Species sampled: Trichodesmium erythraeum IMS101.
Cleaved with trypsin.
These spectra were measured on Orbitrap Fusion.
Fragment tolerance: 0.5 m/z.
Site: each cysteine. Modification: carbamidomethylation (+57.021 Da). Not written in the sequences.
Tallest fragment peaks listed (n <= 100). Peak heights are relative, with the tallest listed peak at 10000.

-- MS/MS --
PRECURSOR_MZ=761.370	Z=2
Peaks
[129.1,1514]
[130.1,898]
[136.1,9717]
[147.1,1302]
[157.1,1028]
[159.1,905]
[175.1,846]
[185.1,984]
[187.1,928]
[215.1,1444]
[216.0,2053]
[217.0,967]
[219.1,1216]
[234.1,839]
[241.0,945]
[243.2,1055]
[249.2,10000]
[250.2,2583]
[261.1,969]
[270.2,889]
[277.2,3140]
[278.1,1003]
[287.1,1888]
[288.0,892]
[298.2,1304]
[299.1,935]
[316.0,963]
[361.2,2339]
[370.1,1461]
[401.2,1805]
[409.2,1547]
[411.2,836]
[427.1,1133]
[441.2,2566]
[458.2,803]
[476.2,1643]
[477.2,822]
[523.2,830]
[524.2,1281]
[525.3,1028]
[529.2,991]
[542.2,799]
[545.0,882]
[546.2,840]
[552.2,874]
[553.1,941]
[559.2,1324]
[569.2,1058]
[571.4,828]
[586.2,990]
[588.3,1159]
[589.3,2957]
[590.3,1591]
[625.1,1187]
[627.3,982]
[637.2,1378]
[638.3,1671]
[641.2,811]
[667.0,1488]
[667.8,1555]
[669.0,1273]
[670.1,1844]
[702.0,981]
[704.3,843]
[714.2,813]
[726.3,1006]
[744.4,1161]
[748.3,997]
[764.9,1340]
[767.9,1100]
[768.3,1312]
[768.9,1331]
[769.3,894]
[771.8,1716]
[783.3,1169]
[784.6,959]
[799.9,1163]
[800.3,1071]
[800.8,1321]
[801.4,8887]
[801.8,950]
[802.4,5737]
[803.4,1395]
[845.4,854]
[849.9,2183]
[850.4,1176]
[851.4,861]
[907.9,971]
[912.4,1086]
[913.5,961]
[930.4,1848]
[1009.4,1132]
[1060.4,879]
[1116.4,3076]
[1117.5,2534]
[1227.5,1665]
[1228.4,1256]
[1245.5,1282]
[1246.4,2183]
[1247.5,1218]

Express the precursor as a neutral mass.
Neutral mass = 2 × (m/z − 1.00728) = 1520.725 Da.

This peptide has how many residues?
The peptide is 13 residues long.

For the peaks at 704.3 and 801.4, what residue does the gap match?
Delta = 97.1; match: proline (P) (residue mass 97.1).

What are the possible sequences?
#1 YLEGEEPDLDTLK	99%

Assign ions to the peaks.
129.1 y1-H2O, 147.1 y1, 249.2 a2, 277.2 b2, 361.2 y3, 401.2 y7++, 458.2 y4-H2O, 476.2 y4, 589.3 y5, 704.3 y6, 801.4 y7, 912.4 y8-H2O, 930.4 y8, 1116.4 y10, 1117.5 y10 13C, 1227.5 y11-H2O, 1228.4 y11-H2O 13C, 1245.5 y11

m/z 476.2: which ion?
The peak at m/z 476.2 comes from y4, that is, the last 4 residues (DTLK), charge 1+.